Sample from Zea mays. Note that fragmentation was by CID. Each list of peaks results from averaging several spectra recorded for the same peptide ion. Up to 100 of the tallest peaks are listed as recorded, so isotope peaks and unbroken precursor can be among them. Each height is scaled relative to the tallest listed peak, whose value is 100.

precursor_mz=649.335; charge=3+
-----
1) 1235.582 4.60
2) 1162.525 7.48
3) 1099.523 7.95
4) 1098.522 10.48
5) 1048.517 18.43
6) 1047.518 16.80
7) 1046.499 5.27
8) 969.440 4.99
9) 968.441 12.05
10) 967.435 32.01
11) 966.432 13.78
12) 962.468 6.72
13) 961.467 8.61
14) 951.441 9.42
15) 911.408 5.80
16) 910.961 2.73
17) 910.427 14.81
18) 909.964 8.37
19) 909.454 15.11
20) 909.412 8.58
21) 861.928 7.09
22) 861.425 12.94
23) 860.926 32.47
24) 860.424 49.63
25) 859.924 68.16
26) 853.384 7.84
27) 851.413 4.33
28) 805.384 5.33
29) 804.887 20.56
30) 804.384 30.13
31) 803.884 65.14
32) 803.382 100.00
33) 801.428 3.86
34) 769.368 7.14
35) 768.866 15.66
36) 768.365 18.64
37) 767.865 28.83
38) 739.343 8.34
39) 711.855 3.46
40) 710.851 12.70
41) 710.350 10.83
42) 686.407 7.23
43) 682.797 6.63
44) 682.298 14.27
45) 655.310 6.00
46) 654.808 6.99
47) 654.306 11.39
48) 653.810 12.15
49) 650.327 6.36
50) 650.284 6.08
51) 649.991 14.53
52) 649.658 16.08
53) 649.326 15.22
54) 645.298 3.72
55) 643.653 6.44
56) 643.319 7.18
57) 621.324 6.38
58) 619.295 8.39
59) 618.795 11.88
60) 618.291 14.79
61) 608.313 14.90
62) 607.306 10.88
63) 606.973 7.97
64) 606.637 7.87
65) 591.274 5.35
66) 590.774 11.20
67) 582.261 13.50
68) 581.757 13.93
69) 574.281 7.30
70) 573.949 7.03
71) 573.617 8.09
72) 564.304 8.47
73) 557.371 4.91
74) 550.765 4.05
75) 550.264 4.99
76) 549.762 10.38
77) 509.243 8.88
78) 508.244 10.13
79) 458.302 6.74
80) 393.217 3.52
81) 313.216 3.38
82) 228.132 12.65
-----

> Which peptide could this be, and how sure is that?
  GAVLADLAHHC(cam)DEVLVAR, probability 99%

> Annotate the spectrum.
- y4, 458.302
- y5, 557.371
- y6, 686.407
- y7, 801.428
- y8, 961.467
- y9, 1098.522
- y9^2, 549.762
- y10, 1235.582
- y10^2, 618.291
- y11^2, 653.810
- y12^2, 710.350
- y13^2, 767.865
- y14^2, 803.382
- y15^2, 859.924
- y15^3, 573.617
- y16^2, 909.454
- y16^3, 606.637
- b3, 228.132
- y11-NH3^2, 645.298
- y15-NH3^2, 851.413
- precursor-H2O^3, 643.319
- precursor^3, 649.326
- y9^2 iso1, 550.264
- y9^2 iso2, 550.765
- y15^3 iso1, 573.949
- y15^3 iso2, 574.281
- y16^3 iso1, 606.973
- y16^3 iso2, 607.306
- y10^2 iso1, 618.795
- y10^2 iso2, 619.295
- precursor-H2O^3 iso1, 643.653
- precursor^3 iso1, 649.658
- precursor^3 iso2, 649.991
- precursor^3 iso3, 650.327
- y11^2 iso1, 654.306
- y11^2 iso2, 654.808
- y11^2 iso3, 655.310
- y12^2 iso1, 710.851
- y13^2 iso1, 768.365
- y13^2 iso2, 768.866
- y13^2 iso3, 769.368
- y14^2 iso1, 803.884
- y14^2 iso2, 804.384
- y14^2 iso3, 804.887
- y15^2 iso1, 860.424
- y15^2 iso2, 860.926
- y15^2 iso3, 861.425
- y16^2 iso1, 909.964
- y8 iso1, 962.468
- y9 iso1, 1099.523